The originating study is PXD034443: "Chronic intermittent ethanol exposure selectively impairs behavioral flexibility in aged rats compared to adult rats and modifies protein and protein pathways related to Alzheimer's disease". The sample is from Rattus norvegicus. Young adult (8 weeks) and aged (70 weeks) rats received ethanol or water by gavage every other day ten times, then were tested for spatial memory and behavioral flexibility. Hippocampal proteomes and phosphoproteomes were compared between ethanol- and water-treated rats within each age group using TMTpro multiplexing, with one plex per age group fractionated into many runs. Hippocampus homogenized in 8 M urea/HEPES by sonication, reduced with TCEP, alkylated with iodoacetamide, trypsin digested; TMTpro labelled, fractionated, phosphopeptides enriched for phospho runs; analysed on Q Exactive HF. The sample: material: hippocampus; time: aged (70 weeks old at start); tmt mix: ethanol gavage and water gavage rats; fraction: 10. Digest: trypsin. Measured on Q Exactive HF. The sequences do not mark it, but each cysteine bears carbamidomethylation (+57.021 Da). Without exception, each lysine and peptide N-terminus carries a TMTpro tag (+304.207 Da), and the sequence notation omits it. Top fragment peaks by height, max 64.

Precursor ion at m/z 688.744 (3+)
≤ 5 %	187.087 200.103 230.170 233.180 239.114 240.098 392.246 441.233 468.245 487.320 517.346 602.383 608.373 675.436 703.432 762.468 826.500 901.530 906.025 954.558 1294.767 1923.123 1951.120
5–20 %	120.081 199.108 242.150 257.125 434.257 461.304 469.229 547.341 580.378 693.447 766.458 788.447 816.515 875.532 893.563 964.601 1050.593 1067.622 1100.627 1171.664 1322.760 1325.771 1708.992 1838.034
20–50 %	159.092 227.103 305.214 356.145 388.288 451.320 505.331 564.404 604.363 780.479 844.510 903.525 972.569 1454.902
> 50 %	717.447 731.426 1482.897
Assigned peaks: 305.214 is whole tag, 392.246 is b1, 451.320 is y1, 468.245 is int. PELQ, 487.320 is b2-H2O, 505.331 is b2, 564.404 is y2, 602.383 is b3, 675.436 is y3-H2O, 693.447 is y3, 703.432 is a4, 731.426 is b4, 762.468 is y4-H2O, 780.479 is y4, 816.515 is a5, 826.500 is b5-H2O, 844.510 is b5, 893.563 is y5, 954.558 is b6-H2O, 964.601 is y6, 972.569 is b6, 1100.627 is b7, 1171.664 is b8
Peptide: SLPELQQALSELK, probability 99%
Elemental formula: C80[13C]14H160N18[15N]4O28
Monoisotopic mass: 2063.2124 Da
Share of listed intensity explained: 41%
Bonds covered: 12 of 12
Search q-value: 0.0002
From protein: NAD(+) hydrolase SARM1 (Sarm1, D3ZUM2)
Location: 68-80